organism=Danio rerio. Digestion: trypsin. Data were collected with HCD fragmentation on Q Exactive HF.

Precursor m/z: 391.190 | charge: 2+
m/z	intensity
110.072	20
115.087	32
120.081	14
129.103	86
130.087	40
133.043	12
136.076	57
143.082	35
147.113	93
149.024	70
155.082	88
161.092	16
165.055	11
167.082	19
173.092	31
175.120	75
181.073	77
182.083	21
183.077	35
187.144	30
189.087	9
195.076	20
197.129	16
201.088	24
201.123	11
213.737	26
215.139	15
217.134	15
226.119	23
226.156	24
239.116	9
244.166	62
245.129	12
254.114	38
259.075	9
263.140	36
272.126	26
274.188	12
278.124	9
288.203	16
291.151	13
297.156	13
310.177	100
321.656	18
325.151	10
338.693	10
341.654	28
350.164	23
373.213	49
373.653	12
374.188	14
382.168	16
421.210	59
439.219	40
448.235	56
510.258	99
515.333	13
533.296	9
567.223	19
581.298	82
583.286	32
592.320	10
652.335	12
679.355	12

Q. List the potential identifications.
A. EAAAEYK (prob. 99%)

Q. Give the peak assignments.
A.
m/z 129.103: y1-18
m/z 130.087: y1-17
m/z 136.076: Y immonium
m/z 147.113: y1
m/z 173.092: a2
m/z 183.077: b2-18
m/z 201.088: b2
m/z 254.114: b3-18
m/z 272.126: b3
m/z 291.151: y5^2
m/z 310.177: y2
m/z 325.151: b4-18
m/z 421.210: y3-18
m/z 439.219: y3
m/z 510.258: y4
m/z 581.298: y5
m/z 652.335: y6

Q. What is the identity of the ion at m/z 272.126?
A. m/z 272.126 is b3: the first 3 residues (EAA), charge 1+.

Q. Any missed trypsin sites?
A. Missed sites: 0.

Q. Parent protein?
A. Superkiller complex protein 3 (skic3, E7F2R1), residues 663 to 669.

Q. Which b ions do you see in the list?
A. b2 and b3.